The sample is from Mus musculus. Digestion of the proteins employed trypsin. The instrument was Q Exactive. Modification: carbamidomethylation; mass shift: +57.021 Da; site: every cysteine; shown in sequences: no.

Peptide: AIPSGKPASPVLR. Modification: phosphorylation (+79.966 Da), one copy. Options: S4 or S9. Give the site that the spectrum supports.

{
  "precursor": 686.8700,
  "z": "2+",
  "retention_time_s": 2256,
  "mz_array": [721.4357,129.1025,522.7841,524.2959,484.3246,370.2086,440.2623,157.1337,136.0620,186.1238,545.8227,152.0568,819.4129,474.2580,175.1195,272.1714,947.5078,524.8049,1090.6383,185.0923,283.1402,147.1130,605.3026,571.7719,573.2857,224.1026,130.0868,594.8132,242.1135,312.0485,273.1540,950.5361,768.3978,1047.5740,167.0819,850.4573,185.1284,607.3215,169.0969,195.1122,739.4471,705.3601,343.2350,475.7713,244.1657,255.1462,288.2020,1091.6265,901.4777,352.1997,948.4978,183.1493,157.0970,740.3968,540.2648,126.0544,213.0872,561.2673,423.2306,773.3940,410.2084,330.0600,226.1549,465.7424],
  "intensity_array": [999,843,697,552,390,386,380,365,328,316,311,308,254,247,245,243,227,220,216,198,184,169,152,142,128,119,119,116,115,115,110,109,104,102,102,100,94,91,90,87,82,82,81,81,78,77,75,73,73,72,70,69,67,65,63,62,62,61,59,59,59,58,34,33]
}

The modification is placed on S9, which gives AIPSGKPAS[Phospho]PVLR. The ions y_8^2+ at 474.2580, y_7 at 819.4129 and y_8 at 947.5078 fit S9 and not S4.

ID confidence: almost certain
Fragment matches:
157.13 → a_2
175.12 → y_1
185.13 → b_2
224.10 → internal-PSG-H2O
242.11 → internal-PSG
255.15 → internal-SGK-H2O
273.15 → internal-SGK
288.20 → y_2
370.21 → internal-PSGK
410.21 → y_7^2+
465.74 → y_8-NH3^2+
474.26 → y_8^2+
484.32 → y_4
545.82 → y_11-H3PO4^2+
594.81 → y_11^2+
721.44 → y_7-H3PO4
819.41 → y_7
947.51 → y_8
1090.64 → y_11-H3PO4